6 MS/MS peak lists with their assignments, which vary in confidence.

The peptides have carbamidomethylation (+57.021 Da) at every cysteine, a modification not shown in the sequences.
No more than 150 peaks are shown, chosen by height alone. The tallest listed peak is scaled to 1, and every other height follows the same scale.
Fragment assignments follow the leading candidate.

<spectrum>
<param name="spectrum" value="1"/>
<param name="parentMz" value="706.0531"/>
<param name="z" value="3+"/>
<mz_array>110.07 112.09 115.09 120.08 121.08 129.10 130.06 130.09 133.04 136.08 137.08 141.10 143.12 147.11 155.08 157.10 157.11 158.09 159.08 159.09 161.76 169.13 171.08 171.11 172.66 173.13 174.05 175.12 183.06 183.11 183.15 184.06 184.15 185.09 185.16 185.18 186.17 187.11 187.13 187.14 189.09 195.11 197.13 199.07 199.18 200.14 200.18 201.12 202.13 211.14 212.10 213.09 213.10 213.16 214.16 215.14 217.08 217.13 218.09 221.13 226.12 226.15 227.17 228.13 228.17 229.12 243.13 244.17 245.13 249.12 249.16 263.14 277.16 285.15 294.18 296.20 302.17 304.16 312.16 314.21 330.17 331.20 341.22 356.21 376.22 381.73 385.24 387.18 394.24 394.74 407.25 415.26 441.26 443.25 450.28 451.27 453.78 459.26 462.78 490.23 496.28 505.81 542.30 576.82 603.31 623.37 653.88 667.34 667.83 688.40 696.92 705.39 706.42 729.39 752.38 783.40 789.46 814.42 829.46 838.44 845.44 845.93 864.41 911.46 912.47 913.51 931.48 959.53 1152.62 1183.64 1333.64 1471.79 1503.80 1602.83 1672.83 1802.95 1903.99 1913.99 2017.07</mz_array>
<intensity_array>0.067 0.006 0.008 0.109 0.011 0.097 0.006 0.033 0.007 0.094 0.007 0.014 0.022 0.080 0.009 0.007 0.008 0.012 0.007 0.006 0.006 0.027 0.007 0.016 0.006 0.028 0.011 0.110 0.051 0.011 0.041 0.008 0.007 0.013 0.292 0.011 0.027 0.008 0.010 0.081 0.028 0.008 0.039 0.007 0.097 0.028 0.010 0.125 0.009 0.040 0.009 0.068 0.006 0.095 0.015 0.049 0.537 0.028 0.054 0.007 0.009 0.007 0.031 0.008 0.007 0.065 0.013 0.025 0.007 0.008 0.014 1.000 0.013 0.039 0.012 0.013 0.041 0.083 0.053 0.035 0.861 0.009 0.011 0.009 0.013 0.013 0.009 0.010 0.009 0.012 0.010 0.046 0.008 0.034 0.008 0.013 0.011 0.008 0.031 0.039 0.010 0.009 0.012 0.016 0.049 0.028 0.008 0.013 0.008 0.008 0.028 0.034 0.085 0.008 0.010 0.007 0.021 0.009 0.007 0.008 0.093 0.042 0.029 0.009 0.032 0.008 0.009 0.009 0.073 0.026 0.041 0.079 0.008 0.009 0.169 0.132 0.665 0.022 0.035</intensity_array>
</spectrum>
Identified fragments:
y1	175.12
y2	304.16
y4	490.23
y5	603.31
y10	1152.62
y10^2	576.82
y12	1471.79
y13^2	845.44
y14	1802.95
y15	1903.99
y16	2017.07
b2	213.16
b3	314.21
y1-18	157.11
y1-17	158.09
y13-17	1672.83
b3-18	296.20
a2	185.16
internal-PELLLG	623.37
R-17 immonium	112.09
Y immonium	136.08
W immonium	159.09
Y immonium 13C	137.08
a2 13C	186.17
b2 13C	214.16
y13^2 13C	845.93
Best hit: VITLW(diox)YRPPELLLGEER [highly likely, 85%]
Modified residues: dioxidation on W5
Calculated monoisotopic mass: 2115.1364 Da
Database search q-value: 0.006

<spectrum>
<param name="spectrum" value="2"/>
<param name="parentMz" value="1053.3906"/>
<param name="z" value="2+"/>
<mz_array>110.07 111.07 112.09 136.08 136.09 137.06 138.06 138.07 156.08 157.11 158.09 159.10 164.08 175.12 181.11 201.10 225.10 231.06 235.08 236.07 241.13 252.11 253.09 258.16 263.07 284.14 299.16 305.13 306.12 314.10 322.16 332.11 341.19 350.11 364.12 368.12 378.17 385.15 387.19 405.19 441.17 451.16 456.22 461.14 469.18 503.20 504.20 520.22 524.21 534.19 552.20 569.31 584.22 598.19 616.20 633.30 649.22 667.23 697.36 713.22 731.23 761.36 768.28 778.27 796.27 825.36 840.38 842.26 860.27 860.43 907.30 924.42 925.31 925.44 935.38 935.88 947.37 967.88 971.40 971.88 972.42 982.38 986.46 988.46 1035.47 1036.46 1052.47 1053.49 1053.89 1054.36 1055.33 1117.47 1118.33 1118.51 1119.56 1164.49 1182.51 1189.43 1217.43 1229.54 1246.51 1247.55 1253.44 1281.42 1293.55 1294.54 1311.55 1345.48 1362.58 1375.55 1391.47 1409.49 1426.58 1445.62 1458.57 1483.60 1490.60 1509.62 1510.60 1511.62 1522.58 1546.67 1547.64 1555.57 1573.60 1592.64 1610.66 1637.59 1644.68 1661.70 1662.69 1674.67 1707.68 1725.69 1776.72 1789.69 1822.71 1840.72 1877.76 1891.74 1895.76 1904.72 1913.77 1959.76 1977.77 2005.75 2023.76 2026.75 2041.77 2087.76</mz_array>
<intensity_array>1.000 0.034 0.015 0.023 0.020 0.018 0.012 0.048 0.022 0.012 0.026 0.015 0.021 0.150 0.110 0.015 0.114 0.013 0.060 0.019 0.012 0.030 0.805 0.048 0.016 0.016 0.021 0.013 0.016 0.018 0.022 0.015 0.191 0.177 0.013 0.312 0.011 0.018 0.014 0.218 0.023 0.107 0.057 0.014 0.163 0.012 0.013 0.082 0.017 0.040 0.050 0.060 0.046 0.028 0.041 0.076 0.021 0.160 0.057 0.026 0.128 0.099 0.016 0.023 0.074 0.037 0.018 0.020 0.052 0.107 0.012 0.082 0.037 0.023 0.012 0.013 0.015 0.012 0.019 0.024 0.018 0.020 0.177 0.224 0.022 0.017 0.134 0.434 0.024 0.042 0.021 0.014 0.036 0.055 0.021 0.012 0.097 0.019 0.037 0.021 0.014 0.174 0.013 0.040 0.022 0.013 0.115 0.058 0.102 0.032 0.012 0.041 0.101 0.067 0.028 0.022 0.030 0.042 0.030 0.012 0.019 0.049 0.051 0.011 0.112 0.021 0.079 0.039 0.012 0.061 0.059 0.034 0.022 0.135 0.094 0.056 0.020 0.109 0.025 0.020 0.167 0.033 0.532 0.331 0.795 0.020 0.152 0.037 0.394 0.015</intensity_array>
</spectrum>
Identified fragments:
y1	175.12
y4	584.22
y6	825.36
y8	1117.47
y9	1246.51
y10	1375.55
b2	253.09
b3	368.12
b5	616.20
b6	731.23
b7	860.27
b10	1281.42
b11	1409.49
b12	1522.58
b13	1637.59
y1-18	157.11
y1-17	158.09
y7-17	971.40
y12-64	1573.60
y13-64	1674.67
y14-64	1789.69
y15-64	1904.72
b2-18	235.08
b3-18	350.11
b4-18	451.16
b5-64	552.20
b5-18	598.19
b6-64	667.23
b6-18	713.22
b7-64	796.27
b7-18	842.26
b8-64	925.31
b9-64	1054.36
b10-64	1217.43
b11-64	1345.48
b11-18	1391.47
b12-64	1458.57
a2	225.10
a10	1253.44
internal-DDT-18	314.10
internal-DDT	332.11
internal-DTM(ox)	364.12
H immonium	110.07
R-17 immonium	112.09
Y immonium	136.08
H immonium 13C	111.07
y7-17 13C	972.42
Best hit: HDDTM(ox)DEEEYQLDM(diox)MR [about even, 50%] or HDDTM(ox)DEEEYQLDMM(diox)R [about even, 40%]
The peaks do not settle the modification site.

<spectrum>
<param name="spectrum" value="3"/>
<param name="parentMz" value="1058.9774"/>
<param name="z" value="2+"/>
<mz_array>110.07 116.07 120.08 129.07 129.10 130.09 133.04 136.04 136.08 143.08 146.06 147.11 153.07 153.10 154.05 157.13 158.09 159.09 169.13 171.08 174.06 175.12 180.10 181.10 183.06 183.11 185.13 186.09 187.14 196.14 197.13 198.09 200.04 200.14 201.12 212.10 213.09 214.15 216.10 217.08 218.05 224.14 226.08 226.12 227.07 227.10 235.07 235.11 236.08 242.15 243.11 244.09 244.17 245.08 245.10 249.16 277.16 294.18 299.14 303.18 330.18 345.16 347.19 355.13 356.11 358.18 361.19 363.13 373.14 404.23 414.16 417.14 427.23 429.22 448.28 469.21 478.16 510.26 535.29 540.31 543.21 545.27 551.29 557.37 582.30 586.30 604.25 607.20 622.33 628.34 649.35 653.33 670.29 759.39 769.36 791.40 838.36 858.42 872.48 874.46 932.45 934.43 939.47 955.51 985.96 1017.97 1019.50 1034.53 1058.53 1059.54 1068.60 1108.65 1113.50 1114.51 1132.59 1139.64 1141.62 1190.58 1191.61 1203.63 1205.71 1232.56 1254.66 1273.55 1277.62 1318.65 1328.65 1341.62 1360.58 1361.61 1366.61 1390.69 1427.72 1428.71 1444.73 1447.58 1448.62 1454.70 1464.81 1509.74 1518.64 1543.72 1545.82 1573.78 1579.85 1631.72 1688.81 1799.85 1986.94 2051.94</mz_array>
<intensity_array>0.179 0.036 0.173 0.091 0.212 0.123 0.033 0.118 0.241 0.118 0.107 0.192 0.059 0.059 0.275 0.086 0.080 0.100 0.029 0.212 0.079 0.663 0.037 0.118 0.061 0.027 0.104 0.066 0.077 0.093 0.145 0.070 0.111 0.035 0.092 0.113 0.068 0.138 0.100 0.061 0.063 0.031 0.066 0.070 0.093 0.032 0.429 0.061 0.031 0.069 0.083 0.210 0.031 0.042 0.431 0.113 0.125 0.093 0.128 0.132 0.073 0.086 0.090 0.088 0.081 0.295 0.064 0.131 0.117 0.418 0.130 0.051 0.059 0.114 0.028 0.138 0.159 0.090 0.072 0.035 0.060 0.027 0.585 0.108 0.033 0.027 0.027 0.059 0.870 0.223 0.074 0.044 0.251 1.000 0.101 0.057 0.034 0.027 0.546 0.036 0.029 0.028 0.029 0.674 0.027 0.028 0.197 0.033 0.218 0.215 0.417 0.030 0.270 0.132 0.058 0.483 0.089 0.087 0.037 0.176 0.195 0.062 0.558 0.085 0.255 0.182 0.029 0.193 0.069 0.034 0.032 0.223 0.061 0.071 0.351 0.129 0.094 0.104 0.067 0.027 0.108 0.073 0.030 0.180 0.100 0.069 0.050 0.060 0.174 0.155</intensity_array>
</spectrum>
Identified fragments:
y1	147.11
y3	347.19
y4	510.26
y5	670.29
y6	769.36
y9	1113.50
y10	1273.55
y11	1360.58
y12	1447.58
y13	1518.64
y14	1631.72
b2	242.15
y1-18	129.10
y1-17	130.09
b2-18	224.14
b4-17	469.21
b5-17	582.30
b6-17	653.33
b14-64	1543.72
a2	214.15
C(cam) immonium	133.04
Y immonium	136.08
W immonium	159.09
y9 13C	1114.51
Best hit: QLPM(ox)LASSCPGW(kyn)VCYAEK [less likely, 35%]

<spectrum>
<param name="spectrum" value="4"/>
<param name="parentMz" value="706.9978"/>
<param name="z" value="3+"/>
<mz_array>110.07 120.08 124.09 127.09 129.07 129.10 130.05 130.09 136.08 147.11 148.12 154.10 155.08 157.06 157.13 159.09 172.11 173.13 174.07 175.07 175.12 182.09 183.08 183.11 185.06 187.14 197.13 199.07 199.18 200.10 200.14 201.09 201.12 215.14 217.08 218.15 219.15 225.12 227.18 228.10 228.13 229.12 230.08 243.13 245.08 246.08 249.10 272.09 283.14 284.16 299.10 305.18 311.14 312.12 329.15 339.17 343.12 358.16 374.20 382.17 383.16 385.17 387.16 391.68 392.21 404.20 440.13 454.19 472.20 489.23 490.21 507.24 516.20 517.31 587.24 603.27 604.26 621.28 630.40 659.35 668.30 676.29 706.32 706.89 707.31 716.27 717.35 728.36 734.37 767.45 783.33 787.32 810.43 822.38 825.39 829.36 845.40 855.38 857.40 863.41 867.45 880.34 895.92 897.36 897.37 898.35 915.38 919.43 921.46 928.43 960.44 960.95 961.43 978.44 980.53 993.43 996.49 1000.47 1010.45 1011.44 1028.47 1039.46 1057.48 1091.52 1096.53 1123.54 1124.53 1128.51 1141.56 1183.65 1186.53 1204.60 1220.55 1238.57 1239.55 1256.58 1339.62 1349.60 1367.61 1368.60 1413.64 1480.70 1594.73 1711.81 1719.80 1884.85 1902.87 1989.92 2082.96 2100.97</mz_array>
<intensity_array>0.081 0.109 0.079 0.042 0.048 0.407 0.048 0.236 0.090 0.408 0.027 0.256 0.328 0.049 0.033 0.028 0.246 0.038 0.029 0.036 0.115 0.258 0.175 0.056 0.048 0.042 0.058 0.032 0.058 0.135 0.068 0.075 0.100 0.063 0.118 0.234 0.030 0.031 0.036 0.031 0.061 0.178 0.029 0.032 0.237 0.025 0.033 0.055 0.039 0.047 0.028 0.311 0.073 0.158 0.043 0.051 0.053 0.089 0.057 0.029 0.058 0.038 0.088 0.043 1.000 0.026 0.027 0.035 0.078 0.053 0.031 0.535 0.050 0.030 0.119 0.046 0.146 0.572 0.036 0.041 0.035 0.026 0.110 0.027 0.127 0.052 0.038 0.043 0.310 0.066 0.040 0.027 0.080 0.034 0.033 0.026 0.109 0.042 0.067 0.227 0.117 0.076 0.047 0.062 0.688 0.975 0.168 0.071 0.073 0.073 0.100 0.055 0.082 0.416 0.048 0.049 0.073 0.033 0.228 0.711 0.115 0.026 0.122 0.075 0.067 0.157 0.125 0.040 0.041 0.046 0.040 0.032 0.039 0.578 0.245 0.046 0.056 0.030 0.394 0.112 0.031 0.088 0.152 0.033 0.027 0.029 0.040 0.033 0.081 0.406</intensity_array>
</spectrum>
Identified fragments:
y1	147.11
y2	218.15
y3	305.18
y4	392.21
y5	507.24
y6	621.28
y7	734.37
y8	863.41
y9	978.44
y10	1091.52
y11	1204.60
y15	1719.80
y16^2	895.92
y17^2	960.44
b2	200.10
b3	329.15
b8	915.38
b9	1028.47
b10	1141.56
b11	1256.58
y1-18	129.10
y1-17	130.09
y2-18	200.14
y2-17	201.12
y4-18	374.20
y5-18	489.23
y5-17	490.21
y6-18	603.27
y6-17	604.26
y7-17	717.35
y8-18	845.40
y17-17	1902.87
b2-18	182.09
b2-17	183.08
b3-17	312.12
b4-18	382.17
b4-17	383.16
b6-17	668.30
b7-17	783.33
b7-18^2	391.68
b8-18	897.37
b8-17	898.35
b9-18	1010.45
b9-17	1011.44
b10-18	1123.54
b10-17	1124.53
b11-18	1238.57
b12-18	1367.61
b13-18	1480.70
b14-18	1594.73
b15-18^2	855.38
a2	172.11
a9	1000.47
internal-SS-18	157.06
internal-SS	175.07
internal-LL-28	199.18
internal-AE	201.09
internal-EL-28	215.14
internal-DE-28	217.08
internal-EL-18	225.12
internal-LL	227.18
internal-LN	228.13
internal-DL	229.12
internal-NN(deam)	230.08
internal-EL	243.13
internal-DE	245.08
internal-LDE	358.16
internal-RDD	387.16
internal-DELN	472.20
internal-ERDD	516.20
y1 13C	148.12
y2 13C	219.15
internal-DE 13C	246.08
y17^2 13C	960.95
b11-18 13C	1239.55
b12-18 13C	1368.60
Best hit: QAEAERDDLLDELNN(deam)SSAK [almost certain, 98%]
Modified residues: deamidation on N15
Calculated monoisotopic mass: 2117.9713 Da
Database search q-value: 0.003

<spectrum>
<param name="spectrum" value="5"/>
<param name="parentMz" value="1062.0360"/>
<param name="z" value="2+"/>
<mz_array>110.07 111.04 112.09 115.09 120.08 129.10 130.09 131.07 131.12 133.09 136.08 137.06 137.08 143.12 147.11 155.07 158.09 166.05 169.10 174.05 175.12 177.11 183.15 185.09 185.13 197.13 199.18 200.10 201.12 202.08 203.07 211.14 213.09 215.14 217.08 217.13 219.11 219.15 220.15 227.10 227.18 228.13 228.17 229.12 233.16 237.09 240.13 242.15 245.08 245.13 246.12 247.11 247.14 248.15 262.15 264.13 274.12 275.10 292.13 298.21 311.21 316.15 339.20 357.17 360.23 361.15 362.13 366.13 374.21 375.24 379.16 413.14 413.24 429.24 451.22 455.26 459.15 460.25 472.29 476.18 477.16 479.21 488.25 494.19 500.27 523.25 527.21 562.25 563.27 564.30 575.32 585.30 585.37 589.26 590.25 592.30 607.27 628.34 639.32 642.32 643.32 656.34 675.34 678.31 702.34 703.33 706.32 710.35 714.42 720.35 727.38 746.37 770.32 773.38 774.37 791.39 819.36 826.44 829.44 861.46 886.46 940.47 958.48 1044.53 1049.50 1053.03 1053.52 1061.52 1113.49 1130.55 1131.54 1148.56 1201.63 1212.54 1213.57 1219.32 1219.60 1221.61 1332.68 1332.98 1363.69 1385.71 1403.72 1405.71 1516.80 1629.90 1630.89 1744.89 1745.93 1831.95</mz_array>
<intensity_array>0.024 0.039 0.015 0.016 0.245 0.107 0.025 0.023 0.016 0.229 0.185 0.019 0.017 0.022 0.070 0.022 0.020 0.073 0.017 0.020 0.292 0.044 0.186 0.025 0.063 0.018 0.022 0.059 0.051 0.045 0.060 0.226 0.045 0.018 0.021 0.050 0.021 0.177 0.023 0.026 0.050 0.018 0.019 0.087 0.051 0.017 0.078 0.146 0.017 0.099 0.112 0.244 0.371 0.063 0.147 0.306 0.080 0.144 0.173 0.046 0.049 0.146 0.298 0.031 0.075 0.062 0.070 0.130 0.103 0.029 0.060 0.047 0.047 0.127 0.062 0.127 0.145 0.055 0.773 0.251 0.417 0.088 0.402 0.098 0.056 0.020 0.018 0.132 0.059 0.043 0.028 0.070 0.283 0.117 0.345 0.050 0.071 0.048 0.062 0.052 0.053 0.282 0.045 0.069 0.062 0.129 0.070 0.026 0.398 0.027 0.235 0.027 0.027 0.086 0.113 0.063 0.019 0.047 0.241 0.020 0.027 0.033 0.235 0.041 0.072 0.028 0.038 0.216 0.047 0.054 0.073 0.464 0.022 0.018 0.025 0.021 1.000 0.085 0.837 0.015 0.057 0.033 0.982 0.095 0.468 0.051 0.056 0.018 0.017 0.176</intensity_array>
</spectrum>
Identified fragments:
y1	175.12
y2	262.15
y3	375.24
y4	472.29
y5	585.37
y6	714.42
y7	829.44
y8	958.48
y9	1148.56
y10	1219.60
y11	1332.68
y12	1403.72
y13	1516.80
y16	1831.95
b2	292.13
b3	379.16
b4	494.19
b5	607.27
b7	791.39
y1-17	158.09
y2-17	245.13
y4-17	455.26
y8-18	940.47
y9-18	1130.55
y9-17	1131.54
y12-18	1385.71
b2-18	274.12
b2-17	275.10
b3-18	361.15
b3-17	362.13
b4-18	476.18
b4-17	477.16
b5-18	589.26
b5-17	590.25
b6-17	703.33
b7-18	773.38
b7-17	774.37
b8-18	886.46
a2	264.13
precursor-18^2	1053.03
precursor-17^2	1053.52
internal-LP-28	183.15
internal-LA	185.13
internal-LL-28	199.18
internal-IS	201.12
internal-SD	203.07
internal-LP	211.14
internal-ED-28	217.08
internal-LL	227.18
internal-DL	229.12
internal-ED	245.08
internal-LLA	298.21
internal-SDL	316.15
internal-YSD	366.13
internal-DLLA	413.24
internal-SDLL	429.24
internal-YSDL	479.21
R-17 immonium	112.09
Y immonium	136.08
Y immonium 13C	137.08
Best hit: QYSDLLALAW(kyn)EDELPISR [highly likely, 90%]
Modified residues: oxidation to kynurenine on W10
Calculated monoisotopic mass: 2122.0583 Da
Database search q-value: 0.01

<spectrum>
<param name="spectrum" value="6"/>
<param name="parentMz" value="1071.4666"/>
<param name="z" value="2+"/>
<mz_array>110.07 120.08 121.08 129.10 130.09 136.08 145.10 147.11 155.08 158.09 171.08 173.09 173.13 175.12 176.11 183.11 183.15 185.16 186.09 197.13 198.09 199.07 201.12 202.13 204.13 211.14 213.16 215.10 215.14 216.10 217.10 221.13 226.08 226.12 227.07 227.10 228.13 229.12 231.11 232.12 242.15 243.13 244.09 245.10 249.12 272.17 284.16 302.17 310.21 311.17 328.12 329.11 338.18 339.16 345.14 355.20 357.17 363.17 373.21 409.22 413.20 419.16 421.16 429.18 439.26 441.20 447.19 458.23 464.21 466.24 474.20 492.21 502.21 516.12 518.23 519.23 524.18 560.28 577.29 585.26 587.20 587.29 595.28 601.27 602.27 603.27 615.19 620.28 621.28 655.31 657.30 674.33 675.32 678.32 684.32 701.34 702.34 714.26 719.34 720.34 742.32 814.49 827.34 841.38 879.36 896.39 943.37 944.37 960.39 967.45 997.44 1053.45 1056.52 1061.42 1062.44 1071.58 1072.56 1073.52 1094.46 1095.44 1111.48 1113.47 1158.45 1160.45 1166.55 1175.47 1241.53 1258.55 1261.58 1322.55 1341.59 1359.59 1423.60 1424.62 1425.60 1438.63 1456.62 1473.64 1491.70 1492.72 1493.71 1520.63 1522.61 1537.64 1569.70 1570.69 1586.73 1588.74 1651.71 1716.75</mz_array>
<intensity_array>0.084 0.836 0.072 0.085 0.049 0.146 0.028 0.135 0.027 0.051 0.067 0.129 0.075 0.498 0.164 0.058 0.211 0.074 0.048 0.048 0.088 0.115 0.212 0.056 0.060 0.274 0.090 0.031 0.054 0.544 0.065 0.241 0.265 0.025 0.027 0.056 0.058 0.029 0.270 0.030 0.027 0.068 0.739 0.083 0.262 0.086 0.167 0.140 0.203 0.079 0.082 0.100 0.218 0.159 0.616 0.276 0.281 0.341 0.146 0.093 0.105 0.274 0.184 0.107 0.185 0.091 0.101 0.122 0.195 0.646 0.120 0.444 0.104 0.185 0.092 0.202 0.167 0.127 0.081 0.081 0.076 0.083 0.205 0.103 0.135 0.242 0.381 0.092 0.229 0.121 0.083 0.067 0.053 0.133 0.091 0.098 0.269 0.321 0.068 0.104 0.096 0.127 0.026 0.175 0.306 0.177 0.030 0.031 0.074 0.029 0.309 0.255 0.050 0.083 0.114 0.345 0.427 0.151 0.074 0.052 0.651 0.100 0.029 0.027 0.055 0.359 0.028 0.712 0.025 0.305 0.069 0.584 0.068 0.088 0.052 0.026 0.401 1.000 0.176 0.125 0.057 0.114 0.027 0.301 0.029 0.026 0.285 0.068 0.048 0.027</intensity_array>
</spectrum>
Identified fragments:
y1	175.12
y2	338.18
y3	409.22
y4	466.24
y5	595.28
y6	742.32
y7	960.39
y9	1175.47
y10	1322.55
y11	1423.60
y12	1537.64
b2	249.12
b3	363.17
b4	492.21
b6	719.34
b8	967.45
y1-17	158.09
y6-64	678.32
y7-64	896.39
y7-17	943.37
y8-64	997.44
y9-64	1111.48
y9-17	1158.45
y10-64	1258.55
y11-64	1359.59
y12-64	1473.64
y13-64	1586.73
b2-18	231.11
b4-18	474.20
b5-18	587.29
a2	221.13
a4	464.21
internal-NEL-18	339.16
internal-TNE	345.14
internal-NEL	357.17
internal-TNEL	458.23
F immonium	120.08
Y immonium	136.08
F immonium 13C	121.08
b2-18 13C	232.12
y7-17 13C	944.37
y11 13C	1424.62
y11 13C2	1425.60
Best hit: FTNELNTFNTW(diox)M(ox)EGAYR [highly likely, 90%]
Modified residues: dioxidation on W11 and oxidation on M12
Calculated monoisotopic mass: 2140.9160 Da
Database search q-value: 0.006

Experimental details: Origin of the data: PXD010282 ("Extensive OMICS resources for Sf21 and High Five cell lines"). The study's record names Spodoptera frugiperda and Trichoplusia ni. Digestion enzyme: trypsin. Charge deconvolution was applied to those fragments whose charge was readable.